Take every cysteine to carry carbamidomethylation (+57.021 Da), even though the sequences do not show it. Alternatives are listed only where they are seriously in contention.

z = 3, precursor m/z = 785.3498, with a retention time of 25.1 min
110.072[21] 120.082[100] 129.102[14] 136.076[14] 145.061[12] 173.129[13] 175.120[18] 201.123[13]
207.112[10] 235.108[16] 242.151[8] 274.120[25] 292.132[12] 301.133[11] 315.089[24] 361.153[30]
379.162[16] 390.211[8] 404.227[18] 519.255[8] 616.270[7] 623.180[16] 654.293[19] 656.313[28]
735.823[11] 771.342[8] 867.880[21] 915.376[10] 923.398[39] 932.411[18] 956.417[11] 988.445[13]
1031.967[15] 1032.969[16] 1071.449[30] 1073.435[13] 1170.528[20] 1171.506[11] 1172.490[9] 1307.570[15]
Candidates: none found
Precursor neutral mass: 2353.028 Da

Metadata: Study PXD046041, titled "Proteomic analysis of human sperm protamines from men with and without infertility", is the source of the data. The specimen is from Homo sapiens. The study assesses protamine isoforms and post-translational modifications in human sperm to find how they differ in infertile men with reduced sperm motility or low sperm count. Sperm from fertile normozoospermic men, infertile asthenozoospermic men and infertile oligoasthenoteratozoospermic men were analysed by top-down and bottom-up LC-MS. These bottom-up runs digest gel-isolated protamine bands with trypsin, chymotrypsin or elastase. Experimental condition: material: sperm; extract: acid-extracted protamines, gel bands of protamine 1 and 2. The digestion used trypsin. MS used: Orbitrap Fusion Lumos.